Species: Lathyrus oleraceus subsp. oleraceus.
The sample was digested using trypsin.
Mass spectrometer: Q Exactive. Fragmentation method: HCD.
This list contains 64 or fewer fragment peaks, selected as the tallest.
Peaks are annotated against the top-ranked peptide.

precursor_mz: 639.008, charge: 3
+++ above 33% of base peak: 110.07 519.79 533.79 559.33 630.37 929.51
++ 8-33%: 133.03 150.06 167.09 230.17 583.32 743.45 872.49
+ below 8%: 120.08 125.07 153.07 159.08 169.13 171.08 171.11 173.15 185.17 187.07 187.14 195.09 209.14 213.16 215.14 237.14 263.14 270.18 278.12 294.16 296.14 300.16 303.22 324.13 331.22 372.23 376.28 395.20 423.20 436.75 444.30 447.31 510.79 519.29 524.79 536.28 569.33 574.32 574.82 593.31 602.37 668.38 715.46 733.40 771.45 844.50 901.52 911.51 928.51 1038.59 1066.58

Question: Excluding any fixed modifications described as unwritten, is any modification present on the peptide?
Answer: The answer is yes: a TMT 6/10/11-plex tag on the N-terminus.

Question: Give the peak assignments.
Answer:
mz,ion
110.07,imm(H)
929.51,b7
533.79,b8 2+
630.37,b4
559.33,b3
150.06,y1
872.49,b6
743.45,b5
167.09,int. GH-CO
583.32,b9 2+
230.17,tag ion
263.14,y2
195.09,int. GH
324.13,int. EGH
331.22,b1
187.14,int. TL-CO
444.30,b2
294.16,int. GHV
715.46,a5
209.14,int. HV-CO
1066.58,b8
215.14,int. TL
187.07,int. DA
423.20,int. EGHV
237.14,int. HV
185.17,int. VL-CO
911.51,b7-H2O
602.37,a4
303.22,a1
213.16,int. VL
171.11,int. LG
159.08,int. DA-CO
844.50,a6
574.82,b9-H2O 2+ isotope
901.52,a7
668.38,b11 2+
300.16,int. LDA
574.32,b9-H2O 2+
524.79,b8-H2O 2+
270.18,int. VLG

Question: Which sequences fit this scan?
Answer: [TMT6plex]-TLDAIEGHVLGESTLM (prob. 0.99)

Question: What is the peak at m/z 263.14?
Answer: m/z 263.14 is assigned as y2, that is, the last 2 residues (LM), charge 1+.